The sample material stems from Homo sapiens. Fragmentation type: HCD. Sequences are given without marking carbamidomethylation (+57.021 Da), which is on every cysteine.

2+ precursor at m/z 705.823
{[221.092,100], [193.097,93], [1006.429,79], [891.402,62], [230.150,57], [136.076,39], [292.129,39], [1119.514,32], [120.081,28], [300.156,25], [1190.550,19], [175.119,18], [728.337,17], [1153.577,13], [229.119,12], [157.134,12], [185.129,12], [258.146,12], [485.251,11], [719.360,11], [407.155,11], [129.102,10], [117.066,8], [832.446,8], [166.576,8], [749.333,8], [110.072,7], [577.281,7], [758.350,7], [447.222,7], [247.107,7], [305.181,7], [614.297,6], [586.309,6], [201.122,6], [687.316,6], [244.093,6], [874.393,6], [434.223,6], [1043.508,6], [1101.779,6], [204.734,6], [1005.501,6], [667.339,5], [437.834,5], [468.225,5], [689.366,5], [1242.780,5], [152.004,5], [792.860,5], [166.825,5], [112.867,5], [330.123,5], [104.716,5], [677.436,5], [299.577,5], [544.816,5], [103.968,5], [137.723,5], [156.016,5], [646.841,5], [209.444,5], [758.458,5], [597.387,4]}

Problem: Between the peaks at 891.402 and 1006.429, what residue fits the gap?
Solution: Between the peaks lies a gap of 115.027, matching aspartate (D), for which the residue mass is 115.027.

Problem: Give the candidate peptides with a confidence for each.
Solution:
1. GYALDYNEYFR [very high]

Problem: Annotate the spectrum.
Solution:
y1+	175.119
y3+	485.251
y4+	614.297
y5+	728.337
y6+	891.402
y7+	1006.429
y8+	1119.514
y9+	1190.550
b2+	221.092
b3+	292.129
y3-NH3+	468.225
a2+	193.097
AL-CO internal	157.134
AL internal	185.129
LD-CO internal	201.122
LD internal	229.119
NE internal	244.093
ALD internal	300.156
YNE internal	407.155
immonium F	120.081
immonium Y	136.076

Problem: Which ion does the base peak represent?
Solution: That's b2+ at m/z 221.092, in other words the first 2 residues (GY), charge 1+.

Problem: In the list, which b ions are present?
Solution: b2 and b3.